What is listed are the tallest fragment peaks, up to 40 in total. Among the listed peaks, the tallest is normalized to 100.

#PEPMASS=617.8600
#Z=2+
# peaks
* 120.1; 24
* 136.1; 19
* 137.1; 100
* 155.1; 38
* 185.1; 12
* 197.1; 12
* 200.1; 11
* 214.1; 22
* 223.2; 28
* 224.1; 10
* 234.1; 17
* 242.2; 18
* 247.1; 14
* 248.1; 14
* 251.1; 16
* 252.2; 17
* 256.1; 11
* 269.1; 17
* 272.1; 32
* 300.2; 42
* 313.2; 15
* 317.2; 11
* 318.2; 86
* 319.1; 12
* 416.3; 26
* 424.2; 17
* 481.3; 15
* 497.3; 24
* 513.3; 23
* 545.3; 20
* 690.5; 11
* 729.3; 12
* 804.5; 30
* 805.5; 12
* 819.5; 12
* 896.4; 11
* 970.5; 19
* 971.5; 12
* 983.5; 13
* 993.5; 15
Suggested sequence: K(+8)QLQAIEFNK(+8)
Confidence in the match: 0.99
Alternative assignments: none
Modified residues: a heavy SILAC label on K1 and a heavy SILAC label on K10 | Chemical formula: C43[13C]12H91N11[15N]4O16 | Calculated mass: 1233.7052 Da | Precursor mass error: +0.2 ppm | Explained intensity: 40% | Residues the ladder does not order: K1-Q2, L3-Q4, A5-I6
Identified fragments: {"imm. F": 120.1, "y1-18": 137.1, "y1": 155.1, "b2-18": 247.1, "b2-17": 248.1, "y2-18": 251.1, "y2-17": 252.2, "y2": 269.1, "y3": 416.3, "y4": 545.3, "b6": 690.5, "y6": 729.3, "b7": 819.5, "y8": 970.5, "y8+i": 971.5}

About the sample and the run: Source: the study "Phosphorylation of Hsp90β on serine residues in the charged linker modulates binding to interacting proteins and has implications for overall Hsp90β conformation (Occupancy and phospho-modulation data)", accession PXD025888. The analysed material came from Homo sapiens. Mass spectrometer: Orbitrap Fusion. Fragment m/z values are accurate only to about 0.5.